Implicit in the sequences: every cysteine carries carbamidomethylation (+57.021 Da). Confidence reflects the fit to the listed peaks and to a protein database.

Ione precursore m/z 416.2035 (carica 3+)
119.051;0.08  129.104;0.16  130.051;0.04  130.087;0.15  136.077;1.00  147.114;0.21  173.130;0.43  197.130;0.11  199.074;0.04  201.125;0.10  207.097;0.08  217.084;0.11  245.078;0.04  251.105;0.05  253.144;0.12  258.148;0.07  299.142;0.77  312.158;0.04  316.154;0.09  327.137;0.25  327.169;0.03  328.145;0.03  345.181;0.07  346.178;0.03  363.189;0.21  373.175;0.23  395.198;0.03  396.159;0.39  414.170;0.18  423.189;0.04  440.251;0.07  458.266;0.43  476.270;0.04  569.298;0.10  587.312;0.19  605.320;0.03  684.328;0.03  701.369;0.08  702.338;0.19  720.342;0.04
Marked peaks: y1-H2O (129.10), y1-NH3 (130.09), immonium Y (136.08), y1 (147.11), internal-SL-CO (173.13), internal-SE-H2O (199.07), internal-SL (201.13), internal-SE (217.08), internal-DE (245.08), internal-YS (251.11), y2-H2O (258.15), a2 (299.14), internal-SLD (316.15), b2 (327.14), y3-H2O (345.18), y3 (363.19), b3-H2O (396.16), b3 (414.17), y4-H2O (458.27), y4 (476.27), y5-H2O (587.31), y5 (605.32), y6-H2O (702.34), y6 (720.34)
Best candidate: YYSLDELSEK, 99%
Modifications: none | Elemental formula: C56H83N11O21 | Error: +9.7 ppm | Bond coverage: 7 of 9 | From protein: Serine/threonine-protein phosphatase CPPED1 (CPPED1, Q9BRF8)

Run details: The sample analysed here came from Homo sapiens. The digesting enzyme was trypsin. The fragmentation method was HCD.